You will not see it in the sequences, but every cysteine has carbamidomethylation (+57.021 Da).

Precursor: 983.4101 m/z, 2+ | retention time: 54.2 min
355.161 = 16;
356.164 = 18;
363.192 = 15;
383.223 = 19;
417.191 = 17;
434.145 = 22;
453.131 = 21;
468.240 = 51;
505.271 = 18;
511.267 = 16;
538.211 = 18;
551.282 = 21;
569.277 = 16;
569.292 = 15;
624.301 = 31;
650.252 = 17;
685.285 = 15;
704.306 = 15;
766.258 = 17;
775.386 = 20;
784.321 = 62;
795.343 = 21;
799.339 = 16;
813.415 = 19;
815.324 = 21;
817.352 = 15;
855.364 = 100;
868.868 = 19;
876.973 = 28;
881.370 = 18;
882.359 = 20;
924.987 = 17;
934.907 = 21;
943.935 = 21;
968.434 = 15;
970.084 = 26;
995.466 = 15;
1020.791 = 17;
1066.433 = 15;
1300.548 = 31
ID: S[Phospho]LGDLTSEDIACNFESK
Posterior probability: 0.75
Also possible: SLGDLTS[Phospho]EDIACNFESK (0.15); SLGDLT[Phospho]SEDIACNFESK (0.10)
Localization is not certain.
Precursor neutral mass: 1964.806 Da
Annotated peaks (first sequence): 355.161 b4-H3PO4 | 363.192 y3 | 453.131 b4 | 468.240 b5-H3PO4 | 569.292 b6-H3PO4 | 624.301 y5 | 784.321 y6 | 855.364 y7 | 968.434 y8 | 1066.433 y9-NH3

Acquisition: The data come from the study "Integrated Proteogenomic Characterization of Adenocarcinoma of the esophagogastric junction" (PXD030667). The analysed material came from Homo sapiens. The proteins were cleaved with trypsin. What were the spectra measured on? autoflex.